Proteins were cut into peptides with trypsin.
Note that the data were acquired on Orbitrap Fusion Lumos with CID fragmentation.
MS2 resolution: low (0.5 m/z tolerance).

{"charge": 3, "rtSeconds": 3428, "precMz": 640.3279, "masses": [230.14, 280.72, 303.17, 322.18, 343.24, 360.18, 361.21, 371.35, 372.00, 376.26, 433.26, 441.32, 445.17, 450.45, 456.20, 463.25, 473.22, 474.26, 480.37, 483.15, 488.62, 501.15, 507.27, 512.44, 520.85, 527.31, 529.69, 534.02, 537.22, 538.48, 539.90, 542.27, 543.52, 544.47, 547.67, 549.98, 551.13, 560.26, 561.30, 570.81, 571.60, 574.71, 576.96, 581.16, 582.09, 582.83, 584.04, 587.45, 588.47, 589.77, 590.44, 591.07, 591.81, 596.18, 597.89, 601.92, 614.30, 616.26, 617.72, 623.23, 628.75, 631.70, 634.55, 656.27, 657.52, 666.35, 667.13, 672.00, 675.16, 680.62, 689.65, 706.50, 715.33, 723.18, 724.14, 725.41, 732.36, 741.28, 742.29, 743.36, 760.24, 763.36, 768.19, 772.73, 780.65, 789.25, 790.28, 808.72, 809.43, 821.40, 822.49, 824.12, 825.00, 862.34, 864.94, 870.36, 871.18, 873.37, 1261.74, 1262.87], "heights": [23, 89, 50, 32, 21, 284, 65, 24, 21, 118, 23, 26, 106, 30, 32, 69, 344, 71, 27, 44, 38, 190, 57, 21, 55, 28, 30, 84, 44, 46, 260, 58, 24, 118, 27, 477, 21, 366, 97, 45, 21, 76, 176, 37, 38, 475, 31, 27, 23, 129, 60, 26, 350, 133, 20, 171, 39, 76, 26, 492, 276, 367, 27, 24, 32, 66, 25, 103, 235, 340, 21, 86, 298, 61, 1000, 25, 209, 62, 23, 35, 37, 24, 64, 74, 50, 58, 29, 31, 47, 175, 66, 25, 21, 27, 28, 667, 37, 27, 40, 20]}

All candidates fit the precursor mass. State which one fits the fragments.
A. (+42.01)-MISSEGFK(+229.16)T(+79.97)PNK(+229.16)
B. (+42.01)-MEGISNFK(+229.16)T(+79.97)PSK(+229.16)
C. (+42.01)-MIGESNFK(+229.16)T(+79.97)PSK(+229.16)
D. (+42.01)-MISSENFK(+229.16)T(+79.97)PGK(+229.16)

B, (+42.01)-MEGISNFK(+229.16)T(+79.97)PSK(+229.16).

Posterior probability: 0.99
Ions assigned:
- 376.26: y1
- 463.25: y2
- 549.98: y5^2+
- 623.23: y6^2+
- 724.14: y8^2+
- 539.90: y10^3+
- 582.83: y11^3+
- 303.17: b2
- 360.18: b3
- 473.22: b4
- 560.26: b5
- 821.40: b7
- 589.77: b8^2+
- 322.18: y4-H3PO4^2+
- 675.16: y8-H3PO4^2+
- 656.27: b6-H2O
- 280.72: y3^2+ or b5^2+
- 445.17: a4 or y2-H2O
- 576.96: y11-H2O^3+ or y11-NH3^3+
- 631.70: y7-H3PO4^2+ or b9-H3PO4^2+
- 680.62: y7^2+ or b9^2+
- 361.21: b3 13C
- 474.26: b4 13C
- 561.30: b5 13C
- 822.49: b7 13C